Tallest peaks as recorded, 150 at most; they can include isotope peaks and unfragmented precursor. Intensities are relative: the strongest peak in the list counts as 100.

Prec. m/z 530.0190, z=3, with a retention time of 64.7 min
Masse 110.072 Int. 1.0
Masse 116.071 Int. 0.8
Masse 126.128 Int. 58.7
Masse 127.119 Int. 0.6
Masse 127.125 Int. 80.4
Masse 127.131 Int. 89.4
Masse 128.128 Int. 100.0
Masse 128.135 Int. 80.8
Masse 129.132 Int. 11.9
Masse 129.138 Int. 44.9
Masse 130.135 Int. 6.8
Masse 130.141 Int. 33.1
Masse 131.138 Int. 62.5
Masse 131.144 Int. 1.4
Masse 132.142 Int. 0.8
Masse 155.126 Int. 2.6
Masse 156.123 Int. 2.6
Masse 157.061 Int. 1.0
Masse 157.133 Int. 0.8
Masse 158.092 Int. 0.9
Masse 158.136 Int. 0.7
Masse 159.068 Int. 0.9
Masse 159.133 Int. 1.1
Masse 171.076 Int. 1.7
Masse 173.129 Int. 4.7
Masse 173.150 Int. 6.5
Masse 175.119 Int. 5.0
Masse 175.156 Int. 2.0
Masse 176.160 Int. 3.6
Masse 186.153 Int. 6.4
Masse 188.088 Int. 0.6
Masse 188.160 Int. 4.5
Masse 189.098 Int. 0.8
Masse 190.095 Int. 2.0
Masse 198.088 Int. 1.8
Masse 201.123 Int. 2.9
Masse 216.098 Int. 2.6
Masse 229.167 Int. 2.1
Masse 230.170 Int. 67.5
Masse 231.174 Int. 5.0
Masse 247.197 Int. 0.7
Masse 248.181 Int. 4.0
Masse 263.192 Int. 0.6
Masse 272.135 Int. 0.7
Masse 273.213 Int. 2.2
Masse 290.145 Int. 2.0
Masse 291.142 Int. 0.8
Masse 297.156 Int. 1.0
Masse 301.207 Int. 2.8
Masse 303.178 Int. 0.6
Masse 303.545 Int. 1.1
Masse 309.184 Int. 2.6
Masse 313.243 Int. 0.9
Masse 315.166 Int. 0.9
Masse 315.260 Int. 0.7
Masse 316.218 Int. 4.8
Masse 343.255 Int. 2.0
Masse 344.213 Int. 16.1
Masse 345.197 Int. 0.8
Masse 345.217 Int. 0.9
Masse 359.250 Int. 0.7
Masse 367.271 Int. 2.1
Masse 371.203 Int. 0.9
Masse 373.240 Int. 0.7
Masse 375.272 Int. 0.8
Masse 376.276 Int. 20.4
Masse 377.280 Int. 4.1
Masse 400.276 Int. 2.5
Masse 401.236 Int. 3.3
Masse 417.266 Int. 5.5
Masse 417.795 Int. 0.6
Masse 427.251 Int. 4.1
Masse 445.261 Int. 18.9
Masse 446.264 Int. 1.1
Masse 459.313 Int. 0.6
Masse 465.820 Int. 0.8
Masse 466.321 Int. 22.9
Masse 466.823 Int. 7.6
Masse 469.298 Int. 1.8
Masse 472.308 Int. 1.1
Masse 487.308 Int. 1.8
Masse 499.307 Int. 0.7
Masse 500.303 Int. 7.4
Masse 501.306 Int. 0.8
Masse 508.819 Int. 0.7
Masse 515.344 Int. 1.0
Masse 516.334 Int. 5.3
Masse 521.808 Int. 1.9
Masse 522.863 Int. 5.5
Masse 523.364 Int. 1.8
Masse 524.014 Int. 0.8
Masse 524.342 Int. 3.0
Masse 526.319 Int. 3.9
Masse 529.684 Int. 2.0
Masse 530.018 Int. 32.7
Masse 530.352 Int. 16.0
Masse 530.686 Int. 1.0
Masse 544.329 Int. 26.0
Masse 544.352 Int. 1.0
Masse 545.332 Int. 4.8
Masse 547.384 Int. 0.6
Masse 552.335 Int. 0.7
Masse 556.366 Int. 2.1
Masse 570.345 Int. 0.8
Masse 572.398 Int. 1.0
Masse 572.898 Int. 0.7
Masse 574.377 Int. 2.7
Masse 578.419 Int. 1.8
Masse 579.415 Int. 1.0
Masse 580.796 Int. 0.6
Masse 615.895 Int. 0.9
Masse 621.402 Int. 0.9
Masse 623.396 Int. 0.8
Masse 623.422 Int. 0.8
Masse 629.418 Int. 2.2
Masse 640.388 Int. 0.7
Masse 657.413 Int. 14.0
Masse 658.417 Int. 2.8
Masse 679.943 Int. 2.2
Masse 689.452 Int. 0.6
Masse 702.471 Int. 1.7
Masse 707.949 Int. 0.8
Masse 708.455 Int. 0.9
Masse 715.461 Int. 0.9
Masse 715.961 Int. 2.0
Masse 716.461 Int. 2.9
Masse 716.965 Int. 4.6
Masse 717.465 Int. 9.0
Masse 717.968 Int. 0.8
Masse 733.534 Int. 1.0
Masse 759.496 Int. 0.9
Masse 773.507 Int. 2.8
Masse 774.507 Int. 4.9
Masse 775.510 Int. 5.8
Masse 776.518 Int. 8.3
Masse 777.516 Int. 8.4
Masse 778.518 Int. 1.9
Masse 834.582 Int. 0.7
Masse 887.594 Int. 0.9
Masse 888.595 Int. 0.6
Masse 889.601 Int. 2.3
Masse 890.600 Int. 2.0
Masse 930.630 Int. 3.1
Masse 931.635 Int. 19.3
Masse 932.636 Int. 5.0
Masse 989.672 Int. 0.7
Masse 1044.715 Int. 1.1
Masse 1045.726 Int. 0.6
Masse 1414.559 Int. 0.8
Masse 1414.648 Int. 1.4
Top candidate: (tmt)-NTVIPTK(tmt)K(tmt)
Estimated confidence: almost certain, 99%
Calculated monoisotopic mass: 1587.0328 Da
Mass error: +1.5 ppm
Share of listed intensity explained: 83%
Bond coverage: 7 of 7
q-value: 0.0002
From protein: Heat shock protein 70 (EMIHUDRAFT_442092, R1F8P6)
Protein positions: 436-443
Taxon: Emiliania huxleyi
Observed mass: 1587.035 Da
Residues whose order the peaks leave open: none
Explained peaks: 128.128 tag reporter, 127.131 tag reporter, 128.135 tag reporter, 127.125 tag reporter, 230.170 whole tag, 131.138 tag reporter, 126.128 tag reporter, 129.138 tag reporter, 130.141 tag reporter, 530.018 p^3+, 544.329 b3, 466.321 y4^2+, 376.276 y1, 931.635 y4, 445.261 b2, 344.213 b1, 530.352 p^3+ isotope, 657.413 b4, 129.132 tag reporter, 466.823 y4^2+ isotope, 130.135 tag reporter, 522.863 y5^2+, 417.266 a2, 516.334 a3, 932.636 y4 isotope, 231.174 whole tag isotope, 545.332 b3 isotope, 316.218 a1, 173.129 int TV-CO, 427.251 b2-H2O, 377.280 y1 isotope, 526.319 b3-H2O, 524.342 p-NH3^3+, 201.123 int TV, 658.417 b4 isotope, 629.418 a4, 367.271 y2^2+, 556.366 int PTK(tmt), 523.364 y5^2+ isotope, 131.144 tag reporter, 446.264 b2 isotope, 1044.715 y5, 572.398 y6^2+, 530.686 p^3+ 2nd isotope, 733.534 y2, 345.217 b1 isotope, 132.142 tag reporter isotope, 524.014 p-H2O^3+, 640.388 b4-NH3, 359.250 y1-NH3, 572.898 y6^2+ isotope, 834.582 y3, 127.119 tag reporter, 459.313 int TK(tmt), 1045.726 y5 isotope, 417.795 y3^2+

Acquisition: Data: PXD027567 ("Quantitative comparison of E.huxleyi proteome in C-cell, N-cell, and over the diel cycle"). The biological material was derived from Emiliania huxleyi. Proteins were cut into peptides with trypsin. Mass spectrometer: Q Exactive HF. Fragmentation method: HCD.